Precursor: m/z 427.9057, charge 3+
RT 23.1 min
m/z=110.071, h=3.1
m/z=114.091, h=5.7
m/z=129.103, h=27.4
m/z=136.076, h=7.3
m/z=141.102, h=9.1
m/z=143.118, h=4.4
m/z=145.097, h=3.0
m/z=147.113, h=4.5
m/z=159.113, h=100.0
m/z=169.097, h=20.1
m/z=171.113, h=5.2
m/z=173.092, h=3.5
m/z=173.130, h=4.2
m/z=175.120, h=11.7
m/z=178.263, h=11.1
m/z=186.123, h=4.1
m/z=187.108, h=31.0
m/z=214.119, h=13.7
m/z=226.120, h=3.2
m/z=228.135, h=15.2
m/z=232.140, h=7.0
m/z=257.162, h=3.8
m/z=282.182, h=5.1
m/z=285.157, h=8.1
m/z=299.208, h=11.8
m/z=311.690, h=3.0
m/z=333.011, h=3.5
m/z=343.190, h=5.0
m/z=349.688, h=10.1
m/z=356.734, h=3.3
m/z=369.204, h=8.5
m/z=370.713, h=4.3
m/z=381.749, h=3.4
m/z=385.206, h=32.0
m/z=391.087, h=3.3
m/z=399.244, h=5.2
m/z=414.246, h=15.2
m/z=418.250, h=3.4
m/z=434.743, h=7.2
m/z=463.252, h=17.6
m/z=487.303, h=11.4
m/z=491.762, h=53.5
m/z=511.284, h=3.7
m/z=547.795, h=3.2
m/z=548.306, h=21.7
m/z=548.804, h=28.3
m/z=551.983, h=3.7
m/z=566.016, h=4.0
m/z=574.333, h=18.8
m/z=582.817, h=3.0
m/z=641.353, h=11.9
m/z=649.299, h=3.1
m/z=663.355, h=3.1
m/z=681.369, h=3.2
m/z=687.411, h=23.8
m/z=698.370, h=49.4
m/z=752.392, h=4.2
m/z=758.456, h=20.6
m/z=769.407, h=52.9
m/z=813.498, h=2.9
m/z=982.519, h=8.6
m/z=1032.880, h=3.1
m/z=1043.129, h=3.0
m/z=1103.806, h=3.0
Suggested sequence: SVIGGVAGGSKHGR, 99%
Error: +0.3 ppm | Share of listed intensity explained: 60% | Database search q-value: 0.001 | Protein match: Puromycin-sensitive aminopeptidase (NPEPPS, P55786) | Location: 811-824 | Species: Homo sapiens | Observed mass: 1280.695 Da
Fragment ions: 175.120 [y1], 232.140 [y2], 369.204 [y3], 349.688 [y7++], 769.407 [y8], 385.206 [y8++], 434.743 [y9++], 463.252 [y10++], 982.519 [y11], 491.762 [y11++], 548.306 [y12++], 187.108 [b2], 641.353 [b8], 169.097 [b2-H2O], 282.182 [b3-H2O], 159.113 [a2], 143.118 [int. IG-CO], 171.113 [int. IG], 214.119 [int. GGV], 228.135 [int. IGG], 285.157 [int. GGVA], 110.071 [H immonium], 548.804 [y12++ M+1]

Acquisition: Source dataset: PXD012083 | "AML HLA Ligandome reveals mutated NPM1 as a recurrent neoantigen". Derived from Homo sapiens. Conditions of this sample: clinical group: acute myeloid leukemia; extract: HLA-bound peptides (immunoprecipitation). Enzyme field: none; sample not digested. The method of fragmentation was HCD.